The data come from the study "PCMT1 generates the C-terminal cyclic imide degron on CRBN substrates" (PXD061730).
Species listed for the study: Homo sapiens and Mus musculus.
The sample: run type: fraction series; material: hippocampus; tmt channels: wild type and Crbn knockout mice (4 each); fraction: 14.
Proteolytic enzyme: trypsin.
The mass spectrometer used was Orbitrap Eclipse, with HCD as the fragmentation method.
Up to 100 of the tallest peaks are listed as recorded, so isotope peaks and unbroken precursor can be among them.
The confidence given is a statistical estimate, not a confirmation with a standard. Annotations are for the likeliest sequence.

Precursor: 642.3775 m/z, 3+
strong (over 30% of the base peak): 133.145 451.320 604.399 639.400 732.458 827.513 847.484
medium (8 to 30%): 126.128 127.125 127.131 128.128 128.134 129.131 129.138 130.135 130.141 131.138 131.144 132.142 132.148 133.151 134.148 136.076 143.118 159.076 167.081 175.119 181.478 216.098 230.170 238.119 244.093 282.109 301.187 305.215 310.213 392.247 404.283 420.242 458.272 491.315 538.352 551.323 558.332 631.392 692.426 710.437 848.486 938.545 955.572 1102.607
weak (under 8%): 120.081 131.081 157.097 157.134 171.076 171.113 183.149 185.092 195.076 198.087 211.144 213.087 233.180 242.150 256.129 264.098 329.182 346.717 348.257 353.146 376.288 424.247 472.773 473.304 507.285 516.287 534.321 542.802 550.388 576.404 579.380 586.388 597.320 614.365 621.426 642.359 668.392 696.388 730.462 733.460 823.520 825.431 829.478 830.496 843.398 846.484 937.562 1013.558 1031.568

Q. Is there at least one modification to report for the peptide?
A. Yes, the peptide carries a TMTpro tag on the N-terminus and a TMTpro tag on K13.

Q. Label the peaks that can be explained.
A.
| m/z | ion |
|---|---|
| 451.320 | y1 |
| 538.352 | y2 |
| 639.400 | y3 |
| 710.437 | y4 |
| 823.520 | y5 |
| 404.283 | b1 |
| 491.315 | b2 |
| 604.399 | b3 |
| 732.458 | b4 |
| 847.484 | b5 |
| 1031.568 | b7 |
| 1102.607 | b8 |
| 692.426 | y4-H2O |
| 346.717 | y4-H2O 2+ |
| 473.304 | b2-H2O |
| 586.388 | b3-H2O |
| 829.478 | b5-H2O |
| 1013.558 | b7-H2O |
| 376.288 | a1 |
| 576.404 | a3 |
| 238.119 | int PSA-H2O |
| 256.129 | int PSA |
| 329.182 | int SLQ |
| 305.215 | intact tag |
| 126.128 | reporter |
| 127.125 | reporter |
| 127.131 | reporter |
| 128.128 | reporter |
| 128.134 | reporter |
| 129.131 | reporter |
| 129.138 | reporter |
| 130.135 | reporter |
| 130.141 | reporter |
| 131.138 | reporter |
| 131.144 | reporter |
| 132.142 | reporter |
| 132.148 | reporter |
| 133.145 | reporter |
| 133.151 | reporter |
| 134.148 | reporter |
| 733.460 | b4 M+1 |
| 848.486 | b5 M+1 |

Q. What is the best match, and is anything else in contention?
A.
#1 [TMTpro]-VSLQDPSALATSK[TMTpro]: confident